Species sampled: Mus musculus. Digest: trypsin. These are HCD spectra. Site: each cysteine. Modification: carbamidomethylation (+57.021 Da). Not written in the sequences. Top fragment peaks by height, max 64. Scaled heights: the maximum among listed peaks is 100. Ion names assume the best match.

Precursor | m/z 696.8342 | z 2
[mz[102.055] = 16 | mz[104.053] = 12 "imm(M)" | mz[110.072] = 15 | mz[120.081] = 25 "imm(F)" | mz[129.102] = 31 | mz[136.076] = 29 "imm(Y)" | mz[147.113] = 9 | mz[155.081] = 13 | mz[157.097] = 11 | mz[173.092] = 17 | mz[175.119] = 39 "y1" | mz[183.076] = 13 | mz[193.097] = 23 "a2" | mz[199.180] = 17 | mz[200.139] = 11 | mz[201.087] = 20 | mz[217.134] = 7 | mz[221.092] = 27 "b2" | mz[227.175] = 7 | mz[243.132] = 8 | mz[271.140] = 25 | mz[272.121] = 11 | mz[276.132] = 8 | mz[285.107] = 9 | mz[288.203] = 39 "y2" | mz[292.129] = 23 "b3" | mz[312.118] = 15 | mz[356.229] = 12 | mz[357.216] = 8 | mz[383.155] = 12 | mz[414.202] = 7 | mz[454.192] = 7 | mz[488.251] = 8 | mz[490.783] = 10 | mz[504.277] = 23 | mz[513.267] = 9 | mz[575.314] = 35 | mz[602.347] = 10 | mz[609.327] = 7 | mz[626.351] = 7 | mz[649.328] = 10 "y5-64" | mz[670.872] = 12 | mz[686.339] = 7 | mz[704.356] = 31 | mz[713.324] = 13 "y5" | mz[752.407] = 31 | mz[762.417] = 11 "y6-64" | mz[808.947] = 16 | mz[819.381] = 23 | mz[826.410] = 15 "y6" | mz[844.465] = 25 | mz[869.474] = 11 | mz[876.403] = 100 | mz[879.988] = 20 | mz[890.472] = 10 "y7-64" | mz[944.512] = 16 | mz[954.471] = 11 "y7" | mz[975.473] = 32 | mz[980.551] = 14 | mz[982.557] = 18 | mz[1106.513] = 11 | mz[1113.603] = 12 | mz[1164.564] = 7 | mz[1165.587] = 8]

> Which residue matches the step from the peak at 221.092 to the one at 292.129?
Gap 71.037: alanine (A), residue mass 71.037.

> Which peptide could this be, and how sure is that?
{"GYAFQIYM(+15.99)DLR": "99%"}
Apparently also in the isolation window: VGNIEIKDLMVGDEASELR (3+), giving 157.10 is b2 | 271.14 is b3 | 504.28 is y4 | 513.27 is b5 | 575.31 is y5 | 626.35 is b6 | 704.36 is y6 | 819.38 is y7 | 869.47 is b8 | 876.40 is y8 | 975.47 is y9 | 982.56 is b9 | 1106.51 is y10 | 1113.60 is b10